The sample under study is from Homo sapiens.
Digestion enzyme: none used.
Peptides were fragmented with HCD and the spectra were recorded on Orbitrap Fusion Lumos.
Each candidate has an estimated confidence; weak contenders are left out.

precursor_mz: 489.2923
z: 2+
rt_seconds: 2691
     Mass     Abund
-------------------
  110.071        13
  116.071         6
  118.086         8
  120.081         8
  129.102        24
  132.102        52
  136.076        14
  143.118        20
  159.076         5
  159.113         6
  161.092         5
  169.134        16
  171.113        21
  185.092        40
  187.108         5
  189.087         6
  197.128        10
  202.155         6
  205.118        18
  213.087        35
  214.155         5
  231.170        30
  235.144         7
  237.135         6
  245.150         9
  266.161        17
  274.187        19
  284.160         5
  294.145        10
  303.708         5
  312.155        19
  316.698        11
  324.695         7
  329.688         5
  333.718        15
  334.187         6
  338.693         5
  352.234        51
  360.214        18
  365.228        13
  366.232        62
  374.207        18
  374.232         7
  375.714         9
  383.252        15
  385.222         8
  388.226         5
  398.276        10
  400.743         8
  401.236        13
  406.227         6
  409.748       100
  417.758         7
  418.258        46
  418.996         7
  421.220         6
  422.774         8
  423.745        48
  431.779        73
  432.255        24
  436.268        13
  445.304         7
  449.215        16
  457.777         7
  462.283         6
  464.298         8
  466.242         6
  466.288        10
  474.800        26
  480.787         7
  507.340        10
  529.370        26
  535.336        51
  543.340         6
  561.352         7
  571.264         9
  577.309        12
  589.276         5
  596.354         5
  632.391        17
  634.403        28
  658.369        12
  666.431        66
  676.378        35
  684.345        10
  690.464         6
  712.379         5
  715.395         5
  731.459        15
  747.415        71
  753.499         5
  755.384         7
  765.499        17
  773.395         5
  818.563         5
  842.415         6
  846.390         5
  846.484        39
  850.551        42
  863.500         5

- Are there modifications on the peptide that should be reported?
  Nope.

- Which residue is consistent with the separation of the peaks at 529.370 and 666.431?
  The gap comes to 137.061. The residue that fits is histidine (H), residue mass 137.059.

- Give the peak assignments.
  y1 +I	132.10
y2 +V	231.17
y5 +KVA	529.37
y6 +H	666.43
y6^2	333.72
y7 +V	765.50
y7^2	383.25
y8^2 +P	431.78
b2 +DP	213.09
b3 +V	312.16
b4 +H	449.22
b5 +K	577.31
b6 +V	676.38
b6^2	338.69
b7 +A	747.42
b7^2	374.21
b8 +V	846.48
b8^2	423.75
b3-H2O	294.15
b6-H2O	658.37
b6-H2O^2	329.69
a2	185.09
a3	284.16
a4	421.22
int. VA-CO	143.12
int. PV-CO	169.13
int. VA	171.11
int. PV	197.13
int. VH	237.14
int. HK	266.16
int. PVH	334.19
int. VHK	365.23
int. KVAV	398.28
int. HKVA	436.27
int. PVHK	462.28
int. VHKV	464.30
int. PVHKV	561.35
int. PVHKVA	632.39
immonium H	110.07

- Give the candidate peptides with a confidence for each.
  DPVHKVAVI, probability 0.99

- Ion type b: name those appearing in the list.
  b2, b3, b4, b5, b6, b7 and b8.

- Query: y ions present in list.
  y1, y2, y5, y6, y7 and y8.

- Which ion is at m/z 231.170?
  The peak at m/z 231.170 comes from y2, that is, the last 2 residues (VI), charge 1+.

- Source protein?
  Zinc finger FYVE domain-containing protein 1 (ZFYVE1, Q9HBF4), residues 226 to 234.